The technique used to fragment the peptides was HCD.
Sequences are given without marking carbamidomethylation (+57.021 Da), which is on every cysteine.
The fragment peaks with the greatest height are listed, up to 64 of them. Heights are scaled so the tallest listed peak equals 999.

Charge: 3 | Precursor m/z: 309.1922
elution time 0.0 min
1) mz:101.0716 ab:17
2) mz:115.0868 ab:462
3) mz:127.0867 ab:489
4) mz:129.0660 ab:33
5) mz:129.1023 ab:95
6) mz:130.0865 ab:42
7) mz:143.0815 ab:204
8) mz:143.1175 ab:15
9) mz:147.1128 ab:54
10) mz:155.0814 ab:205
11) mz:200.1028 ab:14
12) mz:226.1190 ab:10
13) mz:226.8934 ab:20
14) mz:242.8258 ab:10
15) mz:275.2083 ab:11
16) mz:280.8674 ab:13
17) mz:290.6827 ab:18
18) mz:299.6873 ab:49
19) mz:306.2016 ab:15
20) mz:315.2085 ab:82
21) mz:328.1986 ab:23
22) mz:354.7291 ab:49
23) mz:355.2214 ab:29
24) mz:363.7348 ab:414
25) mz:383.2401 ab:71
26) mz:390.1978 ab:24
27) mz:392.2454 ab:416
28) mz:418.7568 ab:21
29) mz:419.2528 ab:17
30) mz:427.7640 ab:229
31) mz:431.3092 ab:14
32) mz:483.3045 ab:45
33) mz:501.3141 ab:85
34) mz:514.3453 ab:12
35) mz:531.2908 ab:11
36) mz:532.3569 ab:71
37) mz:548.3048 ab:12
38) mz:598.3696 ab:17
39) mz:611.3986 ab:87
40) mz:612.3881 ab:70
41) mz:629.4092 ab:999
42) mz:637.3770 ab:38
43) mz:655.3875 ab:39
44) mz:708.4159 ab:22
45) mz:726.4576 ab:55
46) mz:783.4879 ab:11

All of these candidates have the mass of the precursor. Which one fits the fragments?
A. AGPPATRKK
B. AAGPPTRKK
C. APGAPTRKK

Best fit: B

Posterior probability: 99%
Interpreted peaks: y1 at 147.11, y2 at 275.21, y3 at 431.31, y4 at 532.36, y5 at 629.41, y5²⁺ at 315.21, y6 at 726.46, y6²⁺ at 363.73, y6³⁺ at 242.83, y7 at 783.49, y7²⁺ at 392.25, y8²⁺ at 427.76, b2 at 143.08, b3 at 200.10, y1-H2O at 129.10, y1-NH3 at 130.09, y4-H2O at 514.35, y5-H2O at 611.40, y5-NH3 at 612.39, y5-H2O²⁺ at 306.20, y6-H2O²⁺ at 354.73, y6-NH3²⁺ at 355.22, y7-H2O²⁺ at 383.24, y8-H2O²⁺ at 418.76, y8-NH3²⁺ at 419.25, a2 at 115.09, int(AG-CO) at 101.07, int(GP-CO) at 127.09, int(AG) at 129.07, int(GP) at 155.08, int(AGP) at 226.12, int(PTRK) at 483.30